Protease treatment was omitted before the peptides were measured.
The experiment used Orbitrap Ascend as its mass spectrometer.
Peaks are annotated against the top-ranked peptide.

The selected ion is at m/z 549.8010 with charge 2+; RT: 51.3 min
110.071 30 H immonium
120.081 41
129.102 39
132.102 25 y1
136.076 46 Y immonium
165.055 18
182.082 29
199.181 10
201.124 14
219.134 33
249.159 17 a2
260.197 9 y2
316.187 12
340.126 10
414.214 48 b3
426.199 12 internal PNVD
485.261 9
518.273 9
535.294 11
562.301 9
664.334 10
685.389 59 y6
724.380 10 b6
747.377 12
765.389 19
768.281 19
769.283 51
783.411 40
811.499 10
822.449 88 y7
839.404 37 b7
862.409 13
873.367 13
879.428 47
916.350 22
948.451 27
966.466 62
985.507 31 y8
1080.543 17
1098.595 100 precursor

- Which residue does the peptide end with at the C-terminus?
  L/I (leucine or isoleucine).

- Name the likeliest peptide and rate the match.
  IYHPNVDKL
Reliability: 0.99

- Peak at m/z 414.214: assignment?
  The peak at m/z 414.214 is assigned to b3, which represents the first 3 residues (IYH), charge 1+.

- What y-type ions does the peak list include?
  y1, y2, y6, y7 and y8.

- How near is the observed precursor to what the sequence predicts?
  Error +0.5 ppm vs. calculated m/z 549.8007.

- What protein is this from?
  Ubiquitin-conjugating enzyme E2 N (UBE2N, P61088), residues 75 to 83 (not unique: other genes encoding it, 1).